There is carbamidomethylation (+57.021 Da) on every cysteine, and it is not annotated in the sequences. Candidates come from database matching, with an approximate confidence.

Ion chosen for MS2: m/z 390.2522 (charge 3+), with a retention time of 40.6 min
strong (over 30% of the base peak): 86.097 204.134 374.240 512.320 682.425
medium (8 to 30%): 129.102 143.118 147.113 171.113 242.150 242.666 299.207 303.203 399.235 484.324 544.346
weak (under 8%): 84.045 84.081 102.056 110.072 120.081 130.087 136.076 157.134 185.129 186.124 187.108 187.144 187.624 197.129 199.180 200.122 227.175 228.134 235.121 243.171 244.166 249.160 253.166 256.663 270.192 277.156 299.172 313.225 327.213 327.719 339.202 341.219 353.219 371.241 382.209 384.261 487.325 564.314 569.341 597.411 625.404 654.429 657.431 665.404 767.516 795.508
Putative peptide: IRELLGIAVGK
Certainty: 99%
Also possible: nothing close
Modified residues: none | Formula: C53H97N15O14 | Calculated monoisotopic mass: 1167.7339 Da | Matched intensity: 88% | Bond coverage: 9 of 10 | Organism: Photorhabdus laumondii | Observed mass: 1167.735 Da
Peak annotations: imm E-H2O 84.045; imm K-NH3 84.081; imm L/I 86.097; imm E 102.056; y1-H2O 129.102; y1-NH3 130.087; int(LG-CO) 143.118; y1 147.113; int(IA-CO) 157.134; int(LG) 171.113; int(IA) 185.129; y2-H2O 186.124; y2-NH3 187.108; y4++ 187.624; int(LL-CO) 199.180; b3++ 200.122; y2 204.134; int(LL) 227.175; int(AVG) 228.134; int(GIA) 242.150; y5++ 244.166; b2-NH3 253.166; b4++ 256.663; b2 270.192; y3 303.203; int(GIAV) 341.219; a3 371.241; y4 374.240; b3-NH3 382.209; b3 399.235; a4 484.324; y5 487.325; b4 512.320; y6 544.346; a5 597.411; b5 625.404; a6 654.429; y7 657.431; b6-NH3 665.404; b6 682.425; a7 767.516; b7 795.508

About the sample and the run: Organism(s): Photorhabdus laumondii. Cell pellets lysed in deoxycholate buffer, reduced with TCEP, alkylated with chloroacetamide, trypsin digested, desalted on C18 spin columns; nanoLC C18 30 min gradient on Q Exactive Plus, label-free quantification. enzyme=trypsin.